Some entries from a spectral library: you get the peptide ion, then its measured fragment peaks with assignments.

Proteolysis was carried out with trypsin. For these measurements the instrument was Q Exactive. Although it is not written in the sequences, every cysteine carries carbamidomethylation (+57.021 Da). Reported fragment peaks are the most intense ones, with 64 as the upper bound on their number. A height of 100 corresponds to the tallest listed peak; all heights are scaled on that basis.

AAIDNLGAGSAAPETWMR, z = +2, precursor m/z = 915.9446
<peaks>
#1 mz 143.082, intensity 3, assignment b2
#2 mz 175.119, intensity 7, assignment y1
#3 mz 176.020, intensity 2
#4 mz 178.054, intensity 2
#5 mz 199.145, intensity 3
#6 mz 200.140, intensity 3, assignment int. NL-CO
#7 mz 210.027, intensity 12
#8 mz 211.145, intensity 4
#9 mz 228.135, intensity 2, assignment int. NL
#10 mz 230.079, intensity 6, assignment int. DN
#11 mz 256.167, intensity 3, assignment b3
#12 mz 306.160, intensity 3, assignment y2
#13 mz 343.163, intensity 12, assignment int. IDN
#14 mz 355.126, intensity 2
#15 mz 371.196, intensity 8, assignment b4
#16 mz 372.153, intensity 6
#17 mz 397.179, intensity 3
#18 mz 414.201, intensity 3, assignment int. AIDN
#19 mz 440.218, intensity 7
#20 mz 454.195, intensity 3
#21 mz 468.212, intensity 19, assignment b5-NH3
#22 mz 485.238, intensity 12, assignment b5
#23 mz 492.245, intensity 3, assignment y3
#24 mz 525.233, intensity 9
#25 mz 527.289, intensity 3
#26 mz 553.300, intensity 7
#27 mz 581.301, intensity 9, assignment b6-NH3
#28 mz 593.294, intensity 9, assignment y4
#29 mz 596.274, intensity 7
#30 mz 598.324, intensity 9, assignment b6
#31 mz 638.320, intensity 4, assignment b7-NH3
#32 mz 710.363, intensity 2
#33 mz 819.387, intensity 49, assignment y6
#34 mz 890.422, intensity 25, assignment y7
#35 mz 907.930, intensity 2
#36 mz 961.462, intensity 18, assignment y8
#37 mz 1048.500, intensity 14, assignment y9
#38 mz 1062.545, intensity 2
#39 mz 1105.516, intensity 60, assignment y10
#40 mz 1176.555, intensity 20, assignment y11
#41 mz 1177.539, intensity 12
#42 mz 1215.574, intensity 3, assignment y12-H2O
#43 mz 1233.575, intensity 100, assignment y12
#44 mz 1346.672, intensity 13, assignment y13
#45 mz 1347.652, intensity 9
#46 mz 1460.693, intensity 8, assignment y14
#47 mz 1575.731, intensity 6, assignment y15
#48 mz 1576.726, intensity 8, assignment y15 13C
</peaks>
Confidence: 99%

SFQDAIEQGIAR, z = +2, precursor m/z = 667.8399
<peaks>
#1 mz 101.072, intensity 25, assignment imm Q
#2 mz 120.081, intensity 7, assignment imm F
#3 mz 129.103, intensity 6
#4 mz 136.077, intensity 1
#5 mz 147.114, intensity 2
#6 mz 149.046, intensity 6
#7 mz 158.093, intensity 6, assignment y1-NH3
#8 mz 167.057, intensity 16
#9 mz 175.120, intensity 11, assignment y1
#10 mz 178.055, intensity 4
#11 mz 186.089, intensity 2, assignment int. QG
#12 mz 187.145, intensity 7
#13 mz 207.114, intensity 40, assignment a2
#14 mz 210.026, intensity 10
#15 mz 215.141, intensity 5, assignment int. IE-CO
#16 mz 221.086, intensity 4
#17 mz 225.044, intensity 12
#18 mz 227.067, intensity 2
#19 mz 235.109, intensity 10, assignment b2
#20 mz 239.096, intensity 14
#21 mz 243.137, intensity 2, assignment int. IE
#22 mz 244.094, intensity 11, assignment int. QD
#23 mz 246.126, intensity 4
#24 mz 246.158, intensity 16, assignment y2
#25 mz 252.137, intensity 2
#26 mz 274.120, intensity 1
#27 mz 276.136, intensity 4, assignment int. FQ
#28 mz 285.011, intensity 10
#29 mz 299.064, intensity 7
#30 mz 315.132, intensity 5, assignment int. QDA
#31 mz 341.017, intensity 8
#32 mz 355.072, intensity 24
#33 mz 359.030, intensity 100
#34 mz 363.169, intensity 4, assignment b3
#35 mz 383.196, intensity 4
#36 mz 391.162, intensity 1, assignment int. FQD
#37 mz 411.191, intensity 2
#38 mz 416.263, intensity 10, assignment y4
#39 mz 418.997, intensity 4
#40 mz 419.995, intensity 2
#41 mz 429.091, intensity 13
#42 mz 460.185, intensity 2, assignment b4-H2O
#43 mz 478.195, intensity 5, assignment b4
#44 mz 504.210, intensity 2
#45 mz 531.219, intensity 5, assignment b5-H2O
#46 mz 541.785, intensity 15, assignment y10-H2O++
#47 mz 544.324, intensity 14, assignment y5
#48 mz 549.235, intensity 3, assignment b5
#49 mz 655.353, intensity 3, assignment y6-H2O
#50 mz 673.365, intensity 36, assignment y6
#51 mz 680.354, intensity 4
#52 mz 716.387, intensity 9
#53 mz 786.451, intensity 24, assignment y7
#54 mz 799.378, intensity 4
#55 mz 799.889, intensity 11
#56 mz 855.401, intensity 2
#57 mz 857.492, intensity 22, assignment y8
#58 mz 858.483, intensity 4
#59 mz 930.483, intensity 2
#60 mz 972.515, intensity 34, assignment y9
#61 mz 990.518, intensity 7
#62 mz 1083.557, intensity 8, assignment y10-NH3
#63 mz 1090.522, intensity 4
#64 mz 1100.580, intensity 15, assignment y10
</peaks>
Confidence: 99%

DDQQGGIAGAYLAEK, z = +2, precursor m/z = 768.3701
<peaks>
#1 mz 129.103, intensity 19, assignment y1-H2O
#2 mz 130.087, intensity 4, assignment y1-NH3
#3 mz 146.093, intensity 11
#4 mz 147.113, intensity 21, assignment y1
#5 mz 159.093, intensity 11
#6 mz 160.044, intensity 10
#7 mz 176.022, intensity 16
#8 mz 178.055, intensity 11
#9 mz 185.057, intensity 5
#10 mz 203.068, intensity 12, assignment a2
#11 mz 210.026, intensity 45
#12 mz 211.011, intensity 6
#13 mz 231.063, intensity 39, assignment b2
#14 mz 231.115, intensity 11
#15 mz 239.115, intensity 5
#16 mz 240.100, intensity 13
#17 mz 244.094, intensity 9, assignment int. DQ
#18 mz 244.167, intensity 14
#19 mz 248.089, intensity 25
#20 mz 257.126, intensity 15, assignment int. QQ
#21 mz 258.147, intensity 11, assignment y2-H2O
#22 mz 273.000, intensity 15
#23 mz 276.157, intensity 11, assignment y2
#24 mz 296.929, intensity 6
#25 mz 302.152, intensity 6
#26 mz 311.173, intensity 5
#27 mz 339.169, intensity 4
#28 mz 341.111, intensity 13, assignment b3-H2O
#29 mz 347.195, intensity 36, assignment y3
#30 mz 354.143, intensity 6
#31 mz 359.121, intensity 37, assignment b3
#32 mz 363.168, intensity 5, assignment int. AGAY
#33 mz 376.149, intensity 16
#34 mz 438.960, intensity 6
#35 mz 439.234, intensity 10
#36 mz 452.143, intensity 4
#37 mz 460.280, intensity 24, assignment y4
#38 mz 467.225, intensity 5
#39 mz 487.181, intensity 10, assignment b4
#40 mz 538.267, intensity 4
#41 mz 544.202, intensity 4, assignment b5
#42 mz 547.290, intensity 4
#43 mz 584.199, intensity 4, assignment b6-NH3
#44 mz 623.344, intensity 24, assignment y5
#45 mz 643.791, intensity 4
#46 mz 644.334, intensity 15, assignment y13-H2O++
#47 mz 652.848, intensity 17
#48 mz 694.381, intensity 9, assignment y6
#49 mz 697.271, intensity 4
#50 mz 703.380, intensity 4
#51 mz 751.401, intensity 64, assignment y7
#52 mz 813.425, intensity 4
#53 mz 822.292, intensity 4
#54 mz 822.439, intensity 100, assignment y8
#55 mz 935.517, intensity 16, assignment y9
#56 mz 948.455, intensity 4
#57 mz 957.463, intensity 4
#58 mz 992.550, intensity 30, assignment y10
#59 mz 1043.422, intensity 4
#60 mz 1049.370, intensity 4
#61 mz 1049.568, intensity 95, assignment y11
#62 mz 1159.586, intensity 4
#63 mz 1160.585, intensity 20
#64 mz 1177.630, intensity 18, assignment y12
</peaks>
Confidence: 99%

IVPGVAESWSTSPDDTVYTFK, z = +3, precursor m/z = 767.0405
<peaks>
#1 mz 159.092, intensity 22, assignment imm W
#2 mz 171.076, intensity 10
#3 mz 175.120, intensity 22
#4 mz 185.165, intensity 65, assignment a2
#5 mz 210.026, intensity 14
#6 mz 213.160, intensity 31, assignment b2
#7 mz 216.098, intensity 47
#8 mz 254.151, intensity 17, assignment int. VPG
#9 mz 258.108, intensity 8
#10 mz 261.090, intensity 8
#11 mz 271.168, intensity 10
#12 mz 294.182, intensity 11, assignment y2
#13 mz 325.188, intensity 12, assignment int. PGVA
#14 mz 328.114, intensity 8, assignment int. PDD
#15 mz 330.139, intensity 24
#16 mz 342.129, intensity 10
#17 mz 364.177, intensity 10
#18 mz 395.230, intensity 14, assignment y3
#19 mz 403.232, intensity 8
#20 mz 413.167, intensity 12
#21 mz 440.203, intensity 8
#22 mz 443.228, intensity 11
#23 mz 454.232, intensity 23, assignment int. PGVAE
#24 mz 475.263, intensity 18
#25 mz 492.724, intensity 14
#26 mz 502.302, intensity 10
#27 mz 523.254, intensity 9
#28 mz 526.255, intensity 9
#29 mz 541.265, intensity 17, assignment y4-NH3
#30 mz 543.263, intensity 53, assignment y9++
#31 mz 558.294, intensity 30, assignment y4
#32 mz 586.779, intensity 12, assignment y10++
#33 mz 588.349, intensity 19
#34 mz 631.345, intensity 8
#35 mz 657.363, intensity 8, assignment y5
#36 mz 698.374, intensity 8
#37 mz 699.357, intensity 9
#38 mz 727.345, intensity 16
#39 mz 735.419, intensity 32
#40 mz 744.428, intensity 25
#41 mz 758.373, intensity 55
#42 mz 796.368, intensity 11
#43 mz 814.379, intensity 9
#44 mz 848.502, intensity 21
#45 mz 857.514, intensity 16
#46 mz 873.436, intensity 17, assignment y7
#47 mz 879.405, intensity 10
#48 mz 897.411, intensity 14
#49 mz 963.529, intensity 49
#50 mz 976.503, intensity 11
#51 mz 984.443, intensity 11
#52 mz 985.583, intensity 13
#53 mz 988.463, intensity 19, assignment y8
#54 mz 1043.992, intensity 13, assignment y19++
#55 mz 1074.564, intensity 9
#56 mz 1085.517, intensity 100, assignment y9
#57 mz 1091.588, intensity 62
#58 mz 1114.615, intensity 12
#59 mz 1172.550, intensity 23, assignment y10
#60 mz 1204.669, intensity 20
#61 mz 1245.655, intensity 15
#62 mz 1273.600, intensity 11, assignment y11
#63 mz 1318.719, intensity 31
#64 mz 1360.625, intensity 12, assignment y12
</peaks>
Confidence: 99%

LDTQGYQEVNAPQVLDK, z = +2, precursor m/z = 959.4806
<peaks>
#1 mz 136.076, intensity 8, assignment imm Y
#2 mz 150.006, intensity 7
#3 mz 178.054, intensity 32
#4 mz 210.026, intensity 78
#5 mz 229.119, intensity 16, assignment b2
#6 mz 230.114, intensity 14, assignment int. TQ
#7 mz 262.140, intensity 13, assignment y2
#8 mz 287.135, intensity 8, assignment int. TQG
#9 mz 325.188, intensity 11, assignment int. PQV
#10 mz 349.154, intensity 8, assignment int. QGY
#11 mz 375.226, intensity 32, assignment y3
#12 mz 440.218, intensity 12, assignment b4-H2O
#13 mz 474.295, intensity 9, assignment y4
#14 mz 553.300, intensity 11, assignment int. PQVLD
#15 mz 650.317, intensity 9
#16 mz 699.408, intensity 100, assignment y6
#17 mz 770.445, intensity 43, assignment y7
#18 mz 884.487, intensity 67, assignment y8
#19 mz 983.554, intensity 43, assignment y9
#20 mz 1094.598, intensity 11, assignment y10-H2O
#21 mz 1112.604, intensity 48, assignment y10
#22 mz 1167.603, intensity 10
#23 mz 1223.623, intensity 24, assignment y11-NH3
#24 mz 1240.656, intensity 44, assignment y11
#25 mz 1403.760, intensity 11
#26 mz 1460.744, intensity 42, assignment y13
</peaks>
Confidence: 99%

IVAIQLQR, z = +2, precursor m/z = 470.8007
<peaks>
#1 mz 70.066, intensity 16
#2 mz 70.602, intensity 4
#3 mz 71.086, intensity 6
#4 mz 72.082, intensity 38, assignment imm V
#5 mz 74.061, intensity 13
#6 mz 84.045, intensity 3, assignment imm Q-NH3
#7 mz 84.082, intensity 10
#8 mz 85.012, intensity 6
#9 mz 85.102, intensity 5
#10 mz 86.097, intensity 100, assignment imm L/I
#11 mz 92.017, intensity 6
#12 mz 101.072, intensity 5, assignment imm Q
#13 mz 103.022, intensity 7
#14 mz 105.034, intensity 5
#15 mz 110.072, intensity 7
#16 mz 118.999, intensity 4
#17 mz 120.081, intensity 14
#18 mz 129.103, intensity 14
#19 mz 130.087, intensity 4
#20 mz 136.076, intensity 3
#21 mz 143.119, intensity 3, assignment int. VA-CO
#22 mz 147.113, intensity 6
#23 mz 157.135, intensity 11, assignment int. AI-CO
#24 mz 158.093, intensity 3, assignment y1-NH3
#25 mz 160.044, intensity 4
#26 mz 171.114, intensity 4, assignment int. VA
#27 mz 173.129, intensity 6
#28 mz 175.120, intensity 19, assignment y1
#29 mz 176.021, intensity 4
#30 mz 178.054, intensity 11
#31 mz 185.130, intensity 4, assignment int. AI
#32 mz 185.166, intensity 69, assignment a2
#33 mz 197.014, intensity 3
#34 mz 199.182, intensity 3
#35 mz 201.125, intensity 3
#36 mz 210.026, intensity 10
#37 mz 213.161, intensity 32, assignment b2
#38 mz 217.084, intensity 3
#39 mz 220.928, intensity 3
#40 mz 223.029, intensity 11
#41 mz 241.040, intensity 16
#42 mz 249.990, intensity 5
#43 mz 268.000, intensity 4
#44 mz 281.962, intensity 4
#45 mz 284.199, intensity 9, assignment b3
#46 mz 285.136, intensity 4
#47 mz 291.163, intensity 11
#48 mz 301.188, intensity 5
#49 mz 313.189, intensity 3, assignment int. AIQ
#50 mz 357.222, intensity 3
#51 mz 364.695, intensity 7
#52 mz 416.262, intensity 5, assignment y3
#53 mz 438.716, intensity 8
#54 mz 444.260, intensity 9
#55 mz 452.969, intensity 3
#56 mz 544.324, intensity 14, assignment y4
#57 mz 581.318, intensity 4
#58 mz 598.834, intensity 3
#59 mz 657.407, intensity 9, assignment y5
#60 mz 665.327, intensity 4
#61 mz 713.414, intensity 3
#62 mz 728.449, intensity 53, assignment y6
#63 mz 803.366, intensity 4
#64 mz 827.516, intensity 8, assignment y7
</peaks>
Confidence: 99%